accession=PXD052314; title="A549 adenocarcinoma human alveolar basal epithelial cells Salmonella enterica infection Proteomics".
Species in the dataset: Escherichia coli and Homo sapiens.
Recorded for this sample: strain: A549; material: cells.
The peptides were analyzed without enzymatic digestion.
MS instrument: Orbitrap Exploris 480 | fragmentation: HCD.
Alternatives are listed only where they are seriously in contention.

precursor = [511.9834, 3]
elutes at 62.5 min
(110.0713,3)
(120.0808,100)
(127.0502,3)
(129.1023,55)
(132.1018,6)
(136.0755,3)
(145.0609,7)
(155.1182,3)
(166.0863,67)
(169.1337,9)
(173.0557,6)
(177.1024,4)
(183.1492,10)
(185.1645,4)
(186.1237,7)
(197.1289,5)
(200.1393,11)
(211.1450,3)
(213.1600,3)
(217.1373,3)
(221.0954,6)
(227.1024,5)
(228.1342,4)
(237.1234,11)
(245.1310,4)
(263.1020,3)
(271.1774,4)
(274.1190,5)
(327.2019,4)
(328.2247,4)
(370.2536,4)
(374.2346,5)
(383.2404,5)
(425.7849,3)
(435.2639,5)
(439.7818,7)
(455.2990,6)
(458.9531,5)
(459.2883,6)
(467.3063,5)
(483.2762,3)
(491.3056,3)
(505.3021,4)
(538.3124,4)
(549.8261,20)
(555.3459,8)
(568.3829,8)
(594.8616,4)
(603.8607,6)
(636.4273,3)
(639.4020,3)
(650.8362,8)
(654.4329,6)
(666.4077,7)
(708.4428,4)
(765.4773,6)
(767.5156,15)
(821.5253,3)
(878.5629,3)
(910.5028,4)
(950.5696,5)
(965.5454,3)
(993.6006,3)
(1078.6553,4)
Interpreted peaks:
132.1018	y1 +L
328.2247	y3 +PV
211.1450	b2 +PL
708.4428	b6
821.5253	b7 +L
950.5696	b8 +E
1078.6553	b9 +K
603.8607	b10++ +Q
213.1600	y2-H2O
594.8616	b10-H2O++
183.1492	a2
Putative peptide: PLLREVLEKQPVL 90%
Formula: C71H124N18O19
Calculated mass: 1532.9290 Da
Precursor error: -0.4 ppm
Share of listed intensity explained: 10%
Cleavages seen: 7 of 12
Precursor neutral mass: 1532.928 Da
Residues whose order the peaks leave open: P1-L2, L3-V6, P11-V12